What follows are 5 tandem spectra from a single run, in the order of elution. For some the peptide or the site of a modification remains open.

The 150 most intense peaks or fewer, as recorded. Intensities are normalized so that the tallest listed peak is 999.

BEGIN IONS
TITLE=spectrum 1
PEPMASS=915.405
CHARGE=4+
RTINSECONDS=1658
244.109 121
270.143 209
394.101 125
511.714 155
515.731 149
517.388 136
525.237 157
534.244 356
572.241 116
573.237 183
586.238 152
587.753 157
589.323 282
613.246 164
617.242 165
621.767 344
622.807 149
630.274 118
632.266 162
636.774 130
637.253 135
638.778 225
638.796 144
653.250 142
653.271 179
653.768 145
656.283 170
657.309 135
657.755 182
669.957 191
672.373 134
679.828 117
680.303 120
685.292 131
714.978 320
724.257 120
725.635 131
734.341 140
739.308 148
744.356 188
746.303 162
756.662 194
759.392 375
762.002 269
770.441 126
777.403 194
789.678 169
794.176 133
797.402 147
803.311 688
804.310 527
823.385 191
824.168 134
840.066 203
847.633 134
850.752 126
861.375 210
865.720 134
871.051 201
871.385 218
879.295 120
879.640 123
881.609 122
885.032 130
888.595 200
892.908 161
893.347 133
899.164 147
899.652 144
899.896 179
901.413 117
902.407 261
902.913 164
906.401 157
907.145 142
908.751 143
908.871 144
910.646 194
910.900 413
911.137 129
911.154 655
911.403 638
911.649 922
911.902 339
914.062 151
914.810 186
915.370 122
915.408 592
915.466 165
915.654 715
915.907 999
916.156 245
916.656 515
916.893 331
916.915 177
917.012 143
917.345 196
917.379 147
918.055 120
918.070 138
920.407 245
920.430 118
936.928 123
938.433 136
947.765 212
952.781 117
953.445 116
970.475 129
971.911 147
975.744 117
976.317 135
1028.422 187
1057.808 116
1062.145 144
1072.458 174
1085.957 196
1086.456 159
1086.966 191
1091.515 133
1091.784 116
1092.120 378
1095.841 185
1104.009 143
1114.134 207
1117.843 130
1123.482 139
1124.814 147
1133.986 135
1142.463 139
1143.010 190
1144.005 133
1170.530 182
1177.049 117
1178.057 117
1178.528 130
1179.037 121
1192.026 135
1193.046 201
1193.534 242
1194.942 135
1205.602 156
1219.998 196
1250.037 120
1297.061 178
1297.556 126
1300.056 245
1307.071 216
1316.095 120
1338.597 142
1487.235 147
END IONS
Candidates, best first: {"C(+57.02)IHSSAM(+15.99)PQNYQDSLGHEVIVN(-17.03)NQC(+57.02)STNSLQK": "15%", "C(+57.02)IHSSAM(+15.99)PQNYQDSLGHEVIVNN(-17.03)QC(+57.02)STNSLQK": "15%", "C(+57.02)IHSSAM(+15.99)PQNYQDSLGHEVIVNNQ(-17.03)C(+57.02)STNSLQK": "10%"}
Assigned peaks for the first candidate: 589.323 = y5 | 638.778 = y11++ | 653.271 = b11++ | 653.768 = b11++ iso1 | 656.283 = b6 | 746.303 = internal PQNYQD | 759.392 = y7-H2O | 762.002 = b20+++ | 777.403 = y7 | 803.311 = b7 | 804.310 = b7 iso1 | 910.900 = prec-H2O++++ | 911.154 = prec-NH3++++ | 911.403 = prec-NH3++++ iso1 | 911.649 = prec-NH3++++ iso2 | 911.902 = prec-NH3++++ iso3 | 915.408 = prec++++ | 915.654 = prec++++ iso1 | 915.907 = prec++++ iso2 | 916.156 = prec++++ iso3 | 920.407 = y8-NH3 | 920.430 = y24+++ | 952.781 = y25+++ | 971.911 = b17++ | 1028.422 = b9 | 1085.957 = b19++ | 1086.456 = b19++ iso1 | 1086.966 = b19++ iso2 | 1133.986 = b20-NH3++ | 1142.463 = b10 | 1192.026 = b21++ | 1316.095 = y23++

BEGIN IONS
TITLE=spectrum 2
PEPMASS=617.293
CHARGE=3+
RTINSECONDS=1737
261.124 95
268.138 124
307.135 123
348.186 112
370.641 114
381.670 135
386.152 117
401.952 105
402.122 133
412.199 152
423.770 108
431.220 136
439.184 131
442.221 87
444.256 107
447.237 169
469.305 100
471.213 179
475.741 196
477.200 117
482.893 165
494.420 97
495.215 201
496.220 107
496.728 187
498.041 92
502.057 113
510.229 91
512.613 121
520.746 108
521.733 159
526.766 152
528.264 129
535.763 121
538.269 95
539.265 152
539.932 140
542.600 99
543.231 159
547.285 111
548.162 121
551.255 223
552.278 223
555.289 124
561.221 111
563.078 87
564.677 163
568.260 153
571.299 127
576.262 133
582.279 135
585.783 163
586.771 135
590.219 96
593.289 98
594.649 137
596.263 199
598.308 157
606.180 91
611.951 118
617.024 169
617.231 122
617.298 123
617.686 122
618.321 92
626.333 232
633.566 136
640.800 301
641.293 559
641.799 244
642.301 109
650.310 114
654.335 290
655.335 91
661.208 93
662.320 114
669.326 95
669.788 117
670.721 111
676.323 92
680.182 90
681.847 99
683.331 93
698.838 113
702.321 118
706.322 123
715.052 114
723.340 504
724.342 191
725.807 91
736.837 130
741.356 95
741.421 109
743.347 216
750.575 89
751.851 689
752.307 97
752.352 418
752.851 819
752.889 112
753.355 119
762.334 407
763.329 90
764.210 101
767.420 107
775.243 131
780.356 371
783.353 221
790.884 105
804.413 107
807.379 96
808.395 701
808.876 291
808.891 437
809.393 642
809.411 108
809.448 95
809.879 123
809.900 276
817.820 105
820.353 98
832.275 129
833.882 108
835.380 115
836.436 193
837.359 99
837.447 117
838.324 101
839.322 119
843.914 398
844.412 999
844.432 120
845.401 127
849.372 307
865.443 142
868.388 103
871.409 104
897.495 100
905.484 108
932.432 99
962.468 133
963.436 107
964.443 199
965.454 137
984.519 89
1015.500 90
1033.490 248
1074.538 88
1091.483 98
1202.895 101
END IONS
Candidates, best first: {"YALGFQHALS(-18.01)PSTSTC(+57.02)K": "40%", "YALGFQHALSPS(-18.01)TSTC(+57.02)K": "40%", "YALGFQHALSPST(-18.01)STC(+57.02)K": "5%"}
Assigned peaks for the first candidate: 348.186 = b3 | 381.670 = y7-H2O++ | 495.215 = y4 | 496.220 = y4 iso1 | 526.766 = b10-H2O++ | 535.763 = b10++ | 539.265 = y15+++ | 552.278 = b5 | 585.783 = y11++ | 596.263 = y5 | 617.298 = prec+++ | 640.800 = y12-H2O++ | 641.293 = y12-NH3++ | 641.799 = y12-NH3++ iso1 | 642.301 = y12-NH3++ iso2 | 662.320 = b6-H2O | 669.326 = b13-H2O++ | 723.340 = y13++ | 743.347 = y14-NH3++ | 751.851 = y14++ | 752.352 = y14++ iso1 | 762.334 = y7-H2O | 780.356 = y7 | 808.395 = y15++ | 808.891 = y15++ iso1 | 809.393 = y15++ iso2 | 843.914 = y16++ | 849.372 = y8 | 871.409 = b8-NH3 | 962.468 = y9 | 1033.490 = y10

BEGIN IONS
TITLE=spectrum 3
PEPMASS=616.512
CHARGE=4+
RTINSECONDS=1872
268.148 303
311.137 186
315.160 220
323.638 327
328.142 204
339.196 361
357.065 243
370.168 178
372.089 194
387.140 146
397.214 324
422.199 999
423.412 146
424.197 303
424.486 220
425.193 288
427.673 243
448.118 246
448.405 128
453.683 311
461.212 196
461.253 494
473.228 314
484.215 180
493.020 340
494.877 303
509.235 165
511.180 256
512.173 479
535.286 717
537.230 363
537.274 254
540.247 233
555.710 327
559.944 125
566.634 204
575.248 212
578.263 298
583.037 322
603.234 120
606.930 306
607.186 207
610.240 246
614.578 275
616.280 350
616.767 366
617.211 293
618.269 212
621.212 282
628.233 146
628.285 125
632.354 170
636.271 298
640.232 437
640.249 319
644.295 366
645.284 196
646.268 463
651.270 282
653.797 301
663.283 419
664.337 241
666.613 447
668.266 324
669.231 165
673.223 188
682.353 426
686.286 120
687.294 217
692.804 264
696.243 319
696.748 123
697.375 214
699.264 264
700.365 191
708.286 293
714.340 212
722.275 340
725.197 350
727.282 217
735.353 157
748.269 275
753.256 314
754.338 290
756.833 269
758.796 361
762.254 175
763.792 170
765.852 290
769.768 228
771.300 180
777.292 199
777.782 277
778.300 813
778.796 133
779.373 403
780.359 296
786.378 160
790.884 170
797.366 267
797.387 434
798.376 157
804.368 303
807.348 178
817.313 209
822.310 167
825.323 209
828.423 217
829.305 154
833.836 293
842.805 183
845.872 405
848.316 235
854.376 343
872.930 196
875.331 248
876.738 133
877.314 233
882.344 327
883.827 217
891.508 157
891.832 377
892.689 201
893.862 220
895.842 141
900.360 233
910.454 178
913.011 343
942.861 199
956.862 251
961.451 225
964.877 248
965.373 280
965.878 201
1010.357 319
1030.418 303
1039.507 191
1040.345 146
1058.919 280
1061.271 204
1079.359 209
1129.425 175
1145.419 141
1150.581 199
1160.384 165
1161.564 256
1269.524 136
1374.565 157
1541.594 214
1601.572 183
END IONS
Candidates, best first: none found

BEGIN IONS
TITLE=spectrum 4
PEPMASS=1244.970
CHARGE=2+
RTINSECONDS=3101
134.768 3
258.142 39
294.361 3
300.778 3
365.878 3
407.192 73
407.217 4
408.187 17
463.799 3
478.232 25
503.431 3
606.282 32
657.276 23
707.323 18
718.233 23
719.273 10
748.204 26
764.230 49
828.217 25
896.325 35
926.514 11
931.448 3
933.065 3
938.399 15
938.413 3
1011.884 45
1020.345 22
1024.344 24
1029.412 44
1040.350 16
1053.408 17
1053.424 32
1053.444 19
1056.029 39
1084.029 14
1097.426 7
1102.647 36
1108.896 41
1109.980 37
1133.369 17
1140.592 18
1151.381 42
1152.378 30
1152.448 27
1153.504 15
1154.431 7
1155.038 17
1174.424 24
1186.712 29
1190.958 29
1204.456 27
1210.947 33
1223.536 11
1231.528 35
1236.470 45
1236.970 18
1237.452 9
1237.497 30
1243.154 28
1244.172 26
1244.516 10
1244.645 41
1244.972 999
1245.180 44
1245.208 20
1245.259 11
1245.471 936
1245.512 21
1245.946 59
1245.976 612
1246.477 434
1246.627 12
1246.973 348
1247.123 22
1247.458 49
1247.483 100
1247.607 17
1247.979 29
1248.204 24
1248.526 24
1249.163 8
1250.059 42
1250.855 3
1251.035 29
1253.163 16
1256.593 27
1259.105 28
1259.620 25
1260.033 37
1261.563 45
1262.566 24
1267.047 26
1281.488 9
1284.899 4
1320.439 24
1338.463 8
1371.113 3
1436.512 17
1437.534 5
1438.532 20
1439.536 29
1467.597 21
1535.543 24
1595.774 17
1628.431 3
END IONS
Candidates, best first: {"N(+0.98)ADMSEDMQQDAVDC(+57.02)ATQAMEK": "50%", "NADMSEDMQQ(+0.98)DAVDC(+57.02)ATQAMEK": "35%"}
Assigned peaks for the first candidate: 258.142 = y2-H2O | 407.192 = y3 | 478.232 = y4 | 606.282 = y5 | 707.323 = y6 | 764.230 = b7 | 938.413 = y8 | 1053.424 = y9 | 1133.369 = b10-H2O | 1151.381 = b10 | 1152.378 = b10 iso1 | 1223.536 = y11 | 1236.470 = prec-NH3++ | 1236.970 = prec-NH3++ iso1 | 1244.972 = prec++ | 1320.439 = b12-NH3 | 1436.512 = b13

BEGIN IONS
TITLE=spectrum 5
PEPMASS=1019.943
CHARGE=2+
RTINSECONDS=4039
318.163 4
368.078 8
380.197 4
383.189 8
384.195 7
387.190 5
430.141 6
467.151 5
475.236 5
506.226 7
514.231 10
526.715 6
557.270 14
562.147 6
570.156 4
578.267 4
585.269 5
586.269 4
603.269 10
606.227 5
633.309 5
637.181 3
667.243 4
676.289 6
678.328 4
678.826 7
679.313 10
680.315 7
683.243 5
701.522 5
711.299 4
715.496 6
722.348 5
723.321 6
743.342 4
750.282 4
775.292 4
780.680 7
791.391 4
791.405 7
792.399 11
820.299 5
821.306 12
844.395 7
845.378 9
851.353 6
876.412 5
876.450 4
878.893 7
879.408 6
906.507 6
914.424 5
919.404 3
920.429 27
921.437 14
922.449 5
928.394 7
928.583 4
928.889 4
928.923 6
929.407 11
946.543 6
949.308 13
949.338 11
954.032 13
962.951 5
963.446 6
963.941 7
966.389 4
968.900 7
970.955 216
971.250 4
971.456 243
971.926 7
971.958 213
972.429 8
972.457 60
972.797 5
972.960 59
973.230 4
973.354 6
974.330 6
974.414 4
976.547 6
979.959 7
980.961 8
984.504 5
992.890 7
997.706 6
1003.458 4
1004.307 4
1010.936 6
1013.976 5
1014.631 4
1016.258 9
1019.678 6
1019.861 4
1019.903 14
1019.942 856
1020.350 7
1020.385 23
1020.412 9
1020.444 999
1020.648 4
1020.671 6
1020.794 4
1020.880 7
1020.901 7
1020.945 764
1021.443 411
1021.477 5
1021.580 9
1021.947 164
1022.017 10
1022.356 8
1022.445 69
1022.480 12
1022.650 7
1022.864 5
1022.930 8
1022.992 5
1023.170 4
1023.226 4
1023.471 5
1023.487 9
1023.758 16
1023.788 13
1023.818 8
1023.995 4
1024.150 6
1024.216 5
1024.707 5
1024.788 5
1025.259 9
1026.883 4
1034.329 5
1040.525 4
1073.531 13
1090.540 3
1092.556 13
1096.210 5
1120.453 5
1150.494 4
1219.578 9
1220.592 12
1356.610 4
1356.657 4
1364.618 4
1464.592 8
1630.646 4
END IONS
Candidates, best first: {"IAS(+79.97)EMAHEAVELTAAEMR": "90%"}
Assigned peaks: 383.189 = b4-H3PO4 | 506.226 = y4 | 514.231 = b5-H3PO4 | 585.269 = b6-H3PO4 | 678.328 = y6 | 678.826 = y12++ | 683.243 = b6 | 791.405 = y7 | 820.299 = b7 | 844.395 = y15++ | 851.353 = b8-H3PO4 | 878.893 = y16-H3PO4++ | 914.424 = y17-H3PO4++ | 920.429 = y8 | 921.437 = y8 iso1 | 949.338 = b8 | 970.955 = prec-H3PO4++ | 971.456 = prec-H3PO4++ iso1 | 971.958 = prec-H3PO4++ iso2 | 972.457 = prec-H3PO4++ iso3 | 1010.936 = prec-H2O++ | 1019.942 = prec++ | 1073.531 = y10-NH3 | 1090.540 = y10 | 1150.494 = b11-H3PO4 | 1219.578 = y11 | 1220.592 = y11 iso1 | 1356.657 = y12 | 1364.618 = b13-H3PO4

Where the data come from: The study asks how antifreeze protein III (AFP III) protects cynomolgus macaque sperm during cryopreservation. Sperm proteomes of three groups were compared: fresh sperm, sperm frozen-thawed without AFP III, and sperm frozen-thawed with 0.1 µg/ml AFP III. Conditions of this sample: organism: Macaca fascicularis; material: sperm. The proteins were cleaved with trypsin. Recorded on timsTOF Pro.